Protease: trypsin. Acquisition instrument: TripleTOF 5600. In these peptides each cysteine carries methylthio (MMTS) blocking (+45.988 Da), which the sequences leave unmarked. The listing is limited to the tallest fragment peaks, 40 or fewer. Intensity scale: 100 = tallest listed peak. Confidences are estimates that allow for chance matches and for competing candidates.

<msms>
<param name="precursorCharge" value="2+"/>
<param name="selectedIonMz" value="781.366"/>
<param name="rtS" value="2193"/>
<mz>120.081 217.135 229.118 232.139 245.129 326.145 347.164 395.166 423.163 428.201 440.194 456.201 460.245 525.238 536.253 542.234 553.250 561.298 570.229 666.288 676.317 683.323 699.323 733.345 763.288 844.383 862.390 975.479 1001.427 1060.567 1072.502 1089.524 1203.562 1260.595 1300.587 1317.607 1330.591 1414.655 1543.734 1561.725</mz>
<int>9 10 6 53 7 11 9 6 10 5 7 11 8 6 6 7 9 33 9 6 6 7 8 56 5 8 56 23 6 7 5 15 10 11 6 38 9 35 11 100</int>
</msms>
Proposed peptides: {"FPGGNNLEGDTLDGR": "secure, 99%"}
Molecular formula: C65H100N20O25
Calculated mass: 1560.7168 Da
Bond coverage: 13 of 14
Stretches of unproven order: G14-R15
Fragment ions: 1561.725: parent+ | 862.390: y8+ | 733.345: y7+ | 232.139: y2+ | 1317.607: y13+ | 1414.655: y14+ | 561.298: y5+ | 975.479: y9+ | 1089.524: y10+ | 326.145: internal PGGN | 1260.595: y12+ | 217.135: a2+ | 1203.562: y11+ | 570.229: b6-NH3+ | 120.081: Imm-F | 1330.591: b13+ | 347.164: y3+ | 844.383: y8-H2O+ | 699.323: y14-NH3++ | 460.245: y4+ | 683.323: b7-NH3+ | 245.129: b2+ | 229.118: internal LD | 676.317: y6+ | 536.253: y10-H2O++ | 1300.587: y13-NH3+ | 1001.427: b10+ | 1072.502: y10-NH3+